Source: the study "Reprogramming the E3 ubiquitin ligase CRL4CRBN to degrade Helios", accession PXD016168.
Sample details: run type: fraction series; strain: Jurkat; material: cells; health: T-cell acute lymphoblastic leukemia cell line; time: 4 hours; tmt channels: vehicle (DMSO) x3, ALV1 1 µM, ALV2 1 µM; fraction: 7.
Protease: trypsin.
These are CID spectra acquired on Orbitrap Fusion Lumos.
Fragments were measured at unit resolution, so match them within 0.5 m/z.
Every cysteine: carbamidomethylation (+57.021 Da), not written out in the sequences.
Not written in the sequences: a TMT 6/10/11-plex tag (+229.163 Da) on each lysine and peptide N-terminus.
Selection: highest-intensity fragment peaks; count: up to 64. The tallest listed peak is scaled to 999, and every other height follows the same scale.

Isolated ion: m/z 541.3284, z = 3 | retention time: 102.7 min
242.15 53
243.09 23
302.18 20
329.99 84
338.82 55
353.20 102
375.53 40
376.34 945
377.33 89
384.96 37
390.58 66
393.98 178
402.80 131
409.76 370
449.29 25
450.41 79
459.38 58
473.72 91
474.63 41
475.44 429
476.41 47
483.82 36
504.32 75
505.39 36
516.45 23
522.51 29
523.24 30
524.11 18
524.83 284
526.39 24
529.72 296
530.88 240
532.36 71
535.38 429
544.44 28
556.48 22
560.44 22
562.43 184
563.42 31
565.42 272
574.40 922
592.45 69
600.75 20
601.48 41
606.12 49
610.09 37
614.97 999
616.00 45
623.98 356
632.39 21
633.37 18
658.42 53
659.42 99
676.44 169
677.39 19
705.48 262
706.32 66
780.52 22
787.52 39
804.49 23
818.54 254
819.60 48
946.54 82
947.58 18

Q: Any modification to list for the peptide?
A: Nope.

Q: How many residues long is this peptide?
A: It contains 10 residues.

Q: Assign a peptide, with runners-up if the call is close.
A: AQYLLQNSVK [0.99]

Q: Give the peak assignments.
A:
y_1	376.34
y_1 iso1	377.33
y_5-H2O 2+	393.98
y_5 2+	402.80
b_5 2+	409.76
y_6 2+	459.38
b_6 2+	473.72
y_2	475.44
y_2 iso1	476.41
parent-H2O 3+	535.38
y_3-H2O	544.44
y_3	562.43
y_3 iso1	563.42
b_8-H2O 2+	565.42
b_8 2+ or b_3-H2O	574.40
b_3	592.45
b_9-H2O 2+	614.97
b_9 2+	623.98
y_4-H2O	658.42
y_4-NH3	659.42
y_4	676.44
y_4 iso1	677.39
b_4	705.48
b_4 iso1	706.32
y_5-NH3	787.52
y_5	804.49
b_5	818.54
b_5 iso1	819.60
b_6	946.54
b_6 iso1	947.58

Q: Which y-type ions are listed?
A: y1, y2, y3, y4, y5 and y6.

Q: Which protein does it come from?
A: Heterogeneous nuclear ribonucleoprotein K (HNRNPK, P61978), residues 447 to 456.

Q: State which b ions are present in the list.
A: b3, b4, b5, b6 and b9.

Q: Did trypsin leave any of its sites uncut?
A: No missed cleavages.